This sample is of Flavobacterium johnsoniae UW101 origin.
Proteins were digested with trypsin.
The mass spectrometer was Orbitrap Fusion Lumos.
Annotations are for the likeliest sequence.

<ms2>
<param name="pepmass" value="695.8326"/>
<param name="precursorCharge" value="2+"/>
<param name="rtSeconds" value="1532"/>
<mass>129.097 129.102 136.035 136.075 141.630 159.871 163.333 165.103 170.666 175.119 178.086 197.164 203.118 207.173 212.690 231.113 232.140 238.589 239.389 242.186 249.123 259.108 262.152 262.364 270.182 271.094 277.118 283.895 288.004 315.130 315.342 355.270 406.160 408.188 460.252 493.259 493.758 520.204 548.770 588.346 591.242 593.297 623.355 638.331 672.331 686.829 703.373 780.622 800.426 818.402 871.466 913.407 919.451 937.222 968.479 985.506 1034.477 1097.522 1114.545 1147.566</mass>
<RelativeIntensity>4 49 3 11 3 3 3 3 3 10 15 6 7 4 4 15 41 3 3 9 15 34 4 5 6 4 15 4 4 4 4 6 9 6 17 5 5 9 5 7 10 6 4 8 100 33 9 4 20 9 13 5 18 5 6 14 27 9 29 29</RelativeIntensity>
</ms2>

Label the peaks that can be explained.
136.075: imm Y, 175.119: y1, 178.086: a1, 232.140: y2, 249.123: a2, 259.108: b2-H2O, 277.118: b2, 315.130: int AEN, 406.160: b3, 460.252: y4, 493.259: y9++, 493.758: y9++ 13C, 520.204: b4, 548.770: y10-H2O++, 591.242: b5, 593.297: y11++, 672.331: y6, 686.829: p-H2O++, 800.426: y7, 871.466: y8, 913.407: b8-H2O, 968.479: y9-NH3, 985.506: y9, 1097.522: y10-NH3, 1114.545: y10

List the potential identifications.
[+42.0106]-YAENAKPDLDGR
Estimated confidence: fairly high

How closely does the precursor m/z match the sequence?
With a calculated m/z of 695.8335, the error comes to -1.3 ppm.

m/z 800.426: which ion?
You are looking at y7 at m/z 800.426, which corresponds to the last 7 residues (KPDLDGR), charge 1+.